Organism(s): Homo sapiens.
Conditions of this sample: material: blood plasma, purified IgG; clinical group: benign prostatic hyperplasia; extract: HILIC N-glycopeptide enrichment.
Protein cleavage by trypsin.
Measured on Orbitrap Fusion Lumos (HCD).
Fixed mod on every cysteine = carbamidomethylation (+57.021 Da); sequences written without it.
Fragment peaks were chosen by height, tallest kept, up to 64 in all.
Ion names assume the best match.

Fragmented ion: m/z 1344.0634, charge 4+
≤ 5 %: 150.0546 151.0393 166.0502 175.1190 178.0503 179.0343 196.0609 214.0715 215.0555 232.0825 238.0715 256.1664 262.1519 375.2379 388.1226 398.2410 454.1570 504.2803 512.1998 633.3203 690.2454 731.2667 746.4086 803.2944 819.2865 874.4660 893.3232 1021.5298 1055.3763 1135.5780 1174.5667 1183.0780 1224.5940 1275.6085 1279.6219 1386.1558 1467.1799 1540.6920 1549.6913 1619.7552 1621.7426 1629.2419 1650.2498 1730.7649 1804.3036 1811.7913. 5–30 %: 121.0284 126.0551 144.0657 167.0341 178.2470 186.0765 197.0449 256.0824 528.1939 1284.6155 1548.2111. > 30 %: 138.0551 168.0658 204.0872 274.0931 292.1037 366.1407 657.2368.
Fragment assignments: ox HexNAc fragment at 138.0551 | ox HexNAc fragment at 144.0657 | ox HexNAc-2H2O at 168.0658 | y1 at 175.1190 | ox HexNAc-H2O at 186.0765 | ox HexNAc at 204.0872 | b3 at 256.1664 | y2 at 262.1519 | ox NeuAc-H2O at 274.0931 | ox NeuAc at 292.1037 | ox HexHexNAc at 366.1407 | y3 at 375.2379 | b5 at 398.2410 | y4 at 504.2803 | ox HexHexNAcFuc at 512.1998 | ox Hex2HexNAc at 528.1939 | y5 at 633.3203 | ox HexHexNAcNeuAc at 657.2368 | y6 at 746.4086 | y7 at 874.4660 | y8 at 1021.5298 | y9 at 1135.5780 | Y0^2+ at 1183.0780 | y11 at 1279.6219 | Y1^2+ at 1284.6155 | Y2^2+ at 1386.1558 | Y3^2+ at 1467.1799 | Y4^2+ at 1548.2111 | b16 at 1619.7552 | Y5^2+ at 1629.2419
Proposed peptide: AALAAFNAQNN[+3007.0580]GSNFQLEEISR at M+1 (prob. 0.90)
PTMs: an N-glycan of composition HexNAc5Hex6Fuc1NeuAc3 on N11
Calculated monoisotopic mass: 5371.2038 Da
Share of listed intensity explained: 82%
Backbone bonds with an ion: 12 of 21
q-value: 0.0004
Residues whose order the peaks leave open: A1-L3, F6-N11, G12-S13